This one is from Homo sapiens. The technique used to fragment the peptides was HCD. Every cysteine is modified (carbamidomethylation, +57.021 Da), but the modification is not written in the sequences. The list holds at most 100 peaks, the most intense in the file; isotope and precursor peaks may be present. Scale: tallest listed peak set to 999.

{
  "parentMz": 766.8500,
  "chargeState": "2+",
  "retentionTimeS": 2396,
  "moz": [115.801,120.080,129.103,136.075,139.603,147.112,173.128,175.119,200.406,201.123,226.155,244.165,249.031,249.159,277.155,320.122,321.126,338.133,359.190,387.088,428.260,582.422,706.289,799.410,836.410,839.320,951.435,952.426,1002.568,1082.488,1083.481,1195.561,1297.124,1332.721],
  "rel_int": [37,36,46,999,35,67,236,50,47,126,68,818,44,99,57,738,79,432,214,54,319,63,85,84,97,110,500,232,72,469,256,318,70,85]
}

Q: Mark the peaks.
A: 147.112 y1 | 244.165 y2 | 359.190 y3 | 836.410 y7 | 951.435 y8 | 1195.561 y10 | 338.133 b3 | 129.103 y1-H2O | 226.155 y2-H2O | 320.122 b3-H2O | 249.159 YL-CO internal | 277.155 YL internal | 136.075 Y immonium | 321.126 b3-H2O isotope

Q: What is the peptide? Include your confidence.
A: SSYLMDSNYIDPK 0.99

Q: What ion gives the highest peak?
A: At m/z 136.075: Y immonium, corresponding to the immonium ion of tyrosine.

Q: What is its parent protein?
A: Homeobox protein Hox-C4 (HOXC4, P09017), residues 4 to 16.

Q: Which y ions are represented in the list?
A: y1, y2, y3, y7, y8 and y10.